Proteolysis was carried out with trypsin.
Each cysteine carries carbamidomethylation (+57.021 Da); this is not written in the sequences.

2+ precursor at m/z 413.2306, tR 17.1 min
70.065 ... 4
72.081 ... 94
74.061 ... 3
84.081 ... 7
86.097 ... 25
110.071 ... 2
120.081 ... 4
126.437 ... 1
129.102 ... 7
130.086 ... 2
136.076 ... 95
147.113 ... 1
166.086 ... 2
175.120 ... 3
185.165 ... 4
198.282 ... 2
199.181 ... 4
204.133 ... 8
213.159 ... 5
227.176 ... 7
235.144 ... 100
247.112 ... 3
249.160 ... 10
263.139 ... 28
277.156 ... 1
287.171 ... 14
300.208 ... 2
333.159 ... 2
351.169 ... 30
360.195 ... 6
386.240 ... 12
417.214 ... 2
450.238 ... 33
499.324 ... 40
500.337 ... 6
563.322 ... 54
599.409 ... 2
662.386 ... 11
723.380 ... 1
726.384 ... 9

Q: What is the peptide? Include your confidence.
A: VYIVM(ox)GK
Probability correct: 0.99

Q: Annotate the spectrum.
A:
72.081  imm V
84.081  imm K-NH3
86.097  imm L/I
129.102  y1-H2O
130.086  y1-NH3
136.076  imm Y
147.113  y1
185.165  IV-CO internal
204.133  y2
213.159  IV internal
235.144  a2
247.112  VM(ox) internal
249.160  YI-CO internal
263.139  b2
277.156  YI internal
287.171  y3-CH4SO
333.159  y3-H2O
351.169  y3
360.195  IVM(ox) internal
386.240  y4-CH4SO
417.214  IVM(ox)G internal
450.238  y4
499.324  y5-CH4SO
563.322  y5
662.386  y6-CH4SO
726.384  y6

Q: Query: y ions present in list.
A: y1, y2, y3, y4, y5 and y6.